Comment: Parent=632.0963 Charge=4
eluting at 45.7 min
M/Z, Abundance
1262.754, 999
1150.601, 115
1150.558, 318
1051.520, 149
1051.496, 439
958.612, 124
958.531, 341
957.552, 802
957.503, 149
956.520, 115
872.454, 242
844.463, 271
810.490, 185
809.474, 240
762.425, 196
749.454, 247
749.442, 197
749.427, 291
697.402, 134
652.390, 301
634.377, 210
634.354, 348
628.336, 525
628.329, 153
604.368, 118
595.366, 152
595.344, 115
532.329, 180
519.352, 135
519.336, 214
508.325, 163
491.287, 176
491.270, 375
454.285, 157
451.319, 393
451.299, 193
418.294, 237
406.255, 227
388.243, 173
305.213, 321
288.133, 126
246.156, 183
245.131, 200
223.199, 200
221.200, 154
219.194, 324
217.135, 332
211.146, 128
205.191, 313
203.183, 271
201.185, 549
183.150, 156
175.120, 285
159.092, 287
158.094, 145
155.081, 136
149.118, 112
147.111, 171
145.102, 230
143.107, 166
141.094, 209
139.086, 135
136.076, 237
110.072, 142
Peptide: (itraq8)-TIDQC(cam)EVILMVGLPGSGK(itraq8)
Confidence: 90%
Mods: an iTRAQ 8-plex tag on the N-terminus, carbamidomethylation on C5 and an iTRAQ 8-plex tag on K18
Share of listed intensity explained: 26%
Bond coverage: 11 of 17
Protein match: Uncharacterized protein (HNRNPUL2, A0ABI7YLJ9)
Position in protein: 449-466
Species: Felis catus
Observed mass: 2524.356 Da
Fragment annotation:
* 451.319 = y1+
* 595.366 = y3+
* 652.390 = y4+
* 749.442 = y5+
* 1262.754 = y10+
* 406.255 = b1+
* 519.352 = b2+
* 634.377 = b3+
* 762.425 = b4+
* 1051.496 = b6+
* 1150.558 = b7+
* 246.156 = y2-NH3++
* 305.213 = tag ion

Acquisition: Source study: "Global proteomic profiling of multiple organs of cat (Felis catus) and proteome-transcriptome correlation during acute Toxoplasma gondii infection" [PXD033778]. The sample is from Felis catus. Recorded for this sample: time: 7 days post-infection. Digestion was done with trypsin. The spectra were recorded on TripleTOF 5600.